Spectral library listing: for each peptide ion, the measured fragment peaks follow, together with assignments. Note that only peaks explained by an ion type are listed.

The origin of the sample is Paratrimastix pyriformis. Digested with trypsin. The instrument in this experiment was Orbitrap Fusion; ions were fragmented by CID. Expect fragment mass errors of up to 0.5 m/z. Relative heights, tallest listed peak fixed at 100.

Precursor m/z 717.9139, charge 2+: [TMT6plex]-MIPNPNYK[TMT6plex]
333.3 : 19% (a1)
361.2 : 79% (b1)
362.2 : 28% (b1 M+1)
376.3 : 14% (y1)
377.3 : 3% (y1 M+1)
446.3 : 26% (a2)
474.3 : 93% (b2)
538.1 : 11% (y7^2)
635.3 : 7% (y3-H2O)
685.4 : 14% (b4)
709.7 : 40% (precursor-NH3^2)
750.5 : 34% (y4)
864.4 : 4% (y5)
944.5 : 4% (y6-NH3)
961.6 : 100% (y6)
1059.5 : 2% (b7)
1074.7 : 8% (y7)
P(correct): 99%

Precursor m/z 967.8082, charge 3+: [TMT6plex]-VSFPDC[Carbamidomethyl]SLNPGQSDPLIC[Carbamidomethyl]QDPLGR
442.3 : 34% (y4)
443.3 : 9% (y4 M+1)
557.2 : 7% (y5)
563.3 : 20% (b3)
564.4 : 8% (b3 M+1)
585.0 : 21% (y10^2)
685.3 : 8% (y6)
809.9 : 16% (b13^2)
827.0 : 92% (y15^2)
845.4 : 95% (y7)
867.6 : 8% (b14^2)
884.2 : 37% (y16^2)
935.5 : 7% (b6)
1022.7 : 7% (b7)
1029.1 : 22% (b17^2)
1135.7 : 23% (b8)
1168.7 : 32% (y10)
1249.7 : 100% (b9)
1250.7 : 97% (b9 M+1)
1283.7 : 10% (y11)
1284.6 : 10% (y11 M+1)
1370.8 : 13% (y12)
1371.9 : 12% (y12 M+1)
1733.9 : 7% (b14)
P(correct): 99%

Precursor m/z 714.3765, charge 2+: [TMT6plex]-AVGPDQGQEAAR
273.2 : 8% (a1)
300.2 : 2% (y3-NH3)
301.2 : 25% (b1)
317.2 : 8% (y3)
372.3 : 9% (a2)
400.3 : 29% (b2)
446.2 : 2% (y4)
457.3 : 13% (b3)
564.5 : 3% (y11^2)
574.2 : 2% (y5)
631.2 : 7% (y6)
669.4 : 100% (b5)
705.6 : 26% (precursor-H2O^2)
759.3 : 81% (y7)
760.4 : 7% (y7 M+1)
797.3 : 10% (b6)
854.4 : 3% (b7)
971.5 : 15% (y9)
982.4 : 6% (b8)
1028.6 : 57% (y10)
1111.6 : 14% (b9)
1127.6 : 30% (y11)
1128.5 : 2% (y11 M+1)
1182.6 : 4% (b10)
1253.7 : 10% (b11)
P(correct): 99%

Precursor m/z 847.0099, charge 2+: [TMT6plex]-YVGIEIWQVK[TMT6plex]
365.2 : 17% (a1)
376.3 : 50% (y1)
393.3 : 54% (b1)
394.2 : 3% (b1 M+1)
464.3 : 12% (a2)
475.4 : 35% (y2)
476.4 : 3% (y2 M+1)
492.3 : 36% (b2)
493.4 : 2% (b2 M+1)
549.3 : 40% (b3)
586.3 : 10% (y3-NH3)
603.4 : 35% (y3)
604.3 : 2% (y3 M+1)
634.3 : 16% (a4)
662.4 : 40% (b4)
663.4 : 4% (b4 M+1)
772.4 : 3% (y4-NH3)
789.5 : 89% (y4)
791.5 : 100% (b5)
838.2 : 37% (precursor-H2O^2)
876.6 : 7% (a6)
902.7 : 52% (y5)
904.6 : 79% (b6)
1013.6 : 6% (y6-H2O)
1031.8 : 64% (y6)
1062.7 : 7% (a7)
1090.8 : 30% (b7)
1144.9 : 17% (y7)
1190.8 : 3% (a8)
1201.8 : 82% (y8)
1202.7 : 11% (y8 M+1)
1219.0 : 47% (b8)
1301.0 : 64% (y9)
1317.9 : 41% (b9)
P(correct): 99%